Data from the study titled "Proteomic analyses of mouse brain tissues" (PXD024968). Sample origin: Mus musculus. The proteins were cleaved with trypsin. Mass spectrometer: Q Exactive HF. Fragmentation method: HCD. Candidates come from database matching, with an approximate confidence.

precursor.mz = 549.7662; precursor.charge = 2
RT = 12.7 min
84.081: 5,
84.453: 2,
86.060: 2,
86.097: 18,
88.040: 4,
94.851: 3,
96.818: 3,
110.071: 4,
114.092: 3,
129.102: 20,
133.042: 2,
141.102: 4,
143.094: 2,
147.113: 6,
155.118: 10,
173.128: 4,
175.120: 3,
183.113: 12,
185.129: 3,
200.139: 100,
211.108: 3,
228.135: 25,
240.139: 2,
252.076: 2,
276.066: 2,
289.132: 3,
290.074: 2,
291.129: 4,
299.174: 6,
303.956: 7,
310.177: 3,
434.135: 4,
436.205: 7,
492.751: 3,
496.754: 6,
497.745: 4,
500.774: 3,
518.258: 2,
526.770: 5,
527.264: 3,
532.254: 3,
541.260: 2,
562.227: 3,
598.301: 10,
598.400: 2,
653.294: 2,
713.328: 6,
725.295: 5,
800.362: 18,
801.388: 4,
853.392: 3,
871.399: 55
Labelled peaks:
147.11 → y1+
310.18 → y2+
598.30 → y4+
713.33 → y5+
800.36 → y6+
871.40 → y7+
436.21 → y7++
492.75 → y8++
228.14 → b2+
299.17 → b3+
129.10 → y1-H2O+
853.39 → y7-H2O+
211.11 → b2-NH3+
200.14 → a2+
541.26 → prec-NH3++
185.13 → internal-IA
276.07 → internal-DC(+57.02)
289.13 → internal-C(+57.02)K
434.14 → internal-ASDC(+57.02)
84.08 → K-NH3 immonium
86.10 → L/I immonium
88.04 → D immonium
133.04 → C(cam) immonium
Putative IDs: {"NIASDC(+57.02)KYK": "99%"}
PTMs: carbamidomethylation on C6
Elemental formula: C46H75N13O16S
Monoisotopic mass: 1097.5175 Da
Precursor error: +0.3 ppm
Explained intensity: 73%
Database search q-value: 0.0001
Species: Mus musculus
Precursor neutral mass: 1097.518 Da